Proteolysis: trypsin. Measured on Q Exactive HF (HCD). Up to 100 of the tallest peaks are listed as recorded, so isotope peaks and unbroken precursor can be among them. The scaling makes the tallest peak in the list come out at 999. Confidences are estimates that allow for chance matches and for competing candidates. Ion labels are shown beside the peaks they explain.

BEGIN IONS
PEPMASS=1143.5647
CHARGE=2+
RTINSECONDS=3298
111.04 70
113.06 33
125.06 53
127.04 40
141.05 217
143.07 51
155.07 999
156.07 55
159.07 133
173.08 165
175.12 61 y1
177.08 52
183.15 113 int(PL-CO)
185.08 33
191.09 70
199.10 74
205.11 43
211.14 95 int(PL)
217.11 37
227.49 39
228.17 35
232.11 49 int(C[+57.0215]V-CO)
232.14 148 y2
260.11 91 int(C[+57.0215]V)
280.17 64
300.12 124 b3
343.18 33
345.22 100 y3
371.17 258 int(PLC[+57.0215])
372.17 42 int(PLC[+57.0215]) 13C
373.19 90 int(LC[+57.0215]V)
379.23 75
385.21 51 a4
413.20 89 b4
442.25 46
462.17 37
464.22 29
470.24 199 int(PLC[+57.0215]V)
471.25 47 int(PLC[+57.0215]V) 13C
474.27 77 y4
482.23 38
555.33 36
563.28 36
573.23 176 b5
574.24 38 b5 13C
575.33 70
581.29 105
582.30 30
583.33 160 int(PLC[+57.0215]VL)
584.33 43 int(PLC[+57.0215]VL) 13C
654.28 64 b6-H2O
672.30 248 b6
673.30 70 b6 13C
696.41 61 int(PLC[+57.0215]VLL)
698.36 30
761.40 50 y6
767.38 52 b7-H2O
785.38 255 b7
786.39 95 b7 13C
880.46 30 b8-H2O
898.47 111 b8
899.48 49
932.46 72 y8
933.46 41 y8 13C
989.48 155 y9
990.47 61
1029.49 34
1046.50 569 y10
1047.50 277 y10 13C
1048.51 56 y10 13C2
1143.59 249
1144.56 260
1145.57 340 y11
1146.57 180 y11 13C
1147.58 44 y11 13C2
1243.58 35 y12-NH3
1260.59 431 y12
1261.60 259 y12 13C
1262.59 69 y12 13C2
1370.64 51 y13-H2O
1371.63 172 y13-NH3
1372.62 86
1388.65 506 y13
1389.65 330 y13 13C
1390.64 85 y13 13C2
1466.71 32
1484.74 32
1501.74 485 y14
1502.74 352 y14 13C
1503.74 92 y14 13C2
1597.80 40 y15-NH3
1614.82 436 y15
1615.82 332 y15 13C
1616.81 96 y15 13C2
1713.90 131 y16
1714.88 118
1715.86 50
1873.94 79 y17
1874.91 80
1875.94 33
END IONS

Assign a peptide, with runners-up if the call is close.
1) SDPLC[+57.0215]VLLQDVGGGNWTELGR: near certain, 99%

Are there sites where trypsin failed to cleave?
None were missed.

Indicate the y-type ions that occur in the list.
y1, y2, y3, y4, y6, y8, y9, y10, y11, y12, y13, y14, y15, y16 and y17.